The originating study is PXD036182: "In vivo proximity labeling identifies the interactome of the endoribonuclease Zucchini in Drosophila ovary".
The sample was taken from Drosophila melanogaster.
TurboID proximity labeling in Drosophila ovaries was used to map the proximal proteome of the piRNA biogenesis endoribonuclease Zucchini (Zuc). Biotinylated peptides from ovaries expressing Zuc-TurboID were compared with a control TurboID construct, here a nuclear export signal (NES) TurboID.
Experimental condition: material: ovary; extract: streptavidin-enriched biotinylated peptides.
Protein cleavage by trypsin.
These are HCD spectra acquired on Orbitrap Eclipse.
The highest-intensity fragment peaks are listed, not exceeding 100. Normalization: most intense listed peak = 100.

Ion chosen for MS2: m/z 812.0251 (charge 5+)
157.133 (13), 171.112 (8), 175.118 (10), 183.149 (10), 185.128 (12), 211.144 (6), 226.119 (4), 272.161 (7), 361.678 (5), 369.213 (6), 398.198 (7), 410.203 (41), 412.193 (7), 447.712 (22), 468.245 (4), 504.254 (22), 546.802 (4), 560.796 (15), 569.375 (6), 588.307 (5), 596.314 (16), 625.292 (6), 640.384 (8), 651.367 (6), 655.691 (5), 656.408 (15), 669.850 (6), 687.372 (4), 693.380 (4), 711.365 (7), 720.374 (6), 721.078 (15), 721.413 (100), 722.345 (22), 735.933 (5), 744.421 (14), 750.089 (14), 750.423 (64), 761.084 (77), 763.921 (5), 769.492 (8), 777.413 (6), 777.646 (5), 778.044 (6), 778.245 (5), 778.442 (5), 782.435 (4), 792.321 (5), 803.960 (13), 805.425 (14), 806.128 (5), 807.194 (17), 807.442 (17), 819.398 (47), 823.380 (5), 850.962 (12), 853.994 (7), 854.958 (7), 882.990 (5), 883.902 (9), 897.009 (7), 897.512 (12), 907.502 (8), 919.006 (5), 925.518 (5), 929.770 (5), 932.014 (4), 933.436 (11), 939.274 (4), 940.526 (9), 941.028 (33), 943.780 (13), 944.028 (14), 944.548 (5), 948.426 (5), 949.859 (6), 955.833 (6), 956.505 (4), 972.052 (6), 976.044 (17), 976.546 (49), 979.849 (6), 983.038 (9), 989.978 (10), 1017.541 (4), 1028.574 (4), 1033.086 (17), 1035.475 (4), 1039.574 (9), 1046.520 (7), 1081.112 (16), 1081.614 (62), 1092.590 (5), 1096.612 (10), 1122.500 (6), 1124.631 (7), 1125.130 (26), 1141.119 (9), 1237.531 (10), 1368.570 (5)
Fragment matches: 175.118 -> y1, 625.292 -> y5, 722.345 -> y6, 361.678 -> y6^2, 819.398 -> y7, 410.203 -> y7^2, 1035.475 -> y9, 1122.500 -> y10, 1237.531 -> y11, 1368.570 -> y12, 883.902 -> y16^2, 933.436 -> y17^2, 989.978 -> y18^2, 1046.520 -> y19^2, 955.833 -> y26^3, 823.380 -> b7, 412.193 -> b7^2, 447.712 -> b8^2, 504.254 -> b9^2, 560.796 -> b10^2, 596.314 -> b11^2, 669.850 -> b12^2, 720.374 -> b13^2, 805.425 -> b15^2, 854.958 -> b16^2, 919.006 -> b17^2, 983.038 -> b18^2, 655.691 -> b18^3, 1039.574 -> b19^2, 940.526 -> b26^3, 711.365 -> b13-H2O^2, 272.161 -> int. TLG
Possible sequences:
- NGQTREHALLAFTLGVKQLIVGVNKMDSSEPPYSEAR (0.99)
Modifications: none | Elemental formula: C177H287N51O56S | Theoretical neutral mass: 4055.0898 Da | Precursor mass error: -0.2 ppm | Share of listed intensity explained: 29% | Cleavages seen: 22 of 36 | From protein: Elongation factor 1-alpha 1 (eEF1alpha1, P08736) | Protein positions: 130-166 | Species: Drosophila melanogaster | Precursor neutral mass: 4055.089 Da | Residues whose order the peaks leave open: N1-H7, L14-G15, G22-K25, S29-E30, Y33-A36